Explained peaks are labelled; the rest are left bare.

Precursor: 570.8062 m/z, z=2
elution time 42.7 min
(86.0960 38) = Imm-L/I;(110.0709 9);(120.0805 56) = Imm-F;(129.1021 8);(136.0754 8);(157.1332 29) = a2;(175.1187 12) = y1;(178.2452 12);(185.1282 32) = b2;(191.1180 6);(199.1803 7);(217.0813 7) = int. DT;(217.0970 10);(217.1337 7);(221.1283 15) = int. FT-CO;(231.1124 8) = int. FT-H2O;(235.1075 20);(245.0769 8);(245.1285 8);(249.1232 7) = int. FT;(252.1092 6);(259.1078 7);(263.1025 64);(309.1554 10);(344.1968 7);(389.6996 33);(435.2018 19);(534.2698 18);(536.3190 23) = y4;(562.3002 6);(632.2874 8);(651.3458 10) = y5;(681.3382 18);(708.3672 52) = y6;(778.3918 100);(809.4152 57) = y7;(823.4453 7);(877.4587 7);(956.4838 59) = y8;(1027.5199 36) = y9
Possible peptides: {"IAFTGDTLFR": "99%"}
Molecular formula: C53H81N13O15
Error: +0.3 ppm
Share of listed intensity explained: 52%
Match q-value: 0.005
Termini: one end was not made by the enzyme
Order not shown by the fragments: T7-F9

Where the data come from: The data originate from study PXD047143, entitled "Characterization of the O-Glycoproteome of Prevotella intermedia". The material is from Prevotella intermedia ATCC 25611 = DSM 20706. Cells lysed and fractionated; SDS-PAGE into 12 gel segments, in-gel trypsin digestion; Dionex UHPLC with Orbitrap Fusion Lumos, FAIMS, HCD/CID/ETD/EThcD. Proteolytic enzyme: trypsin. Fragmentation: HCD; instrument: Orbitrap Fusion Lumos.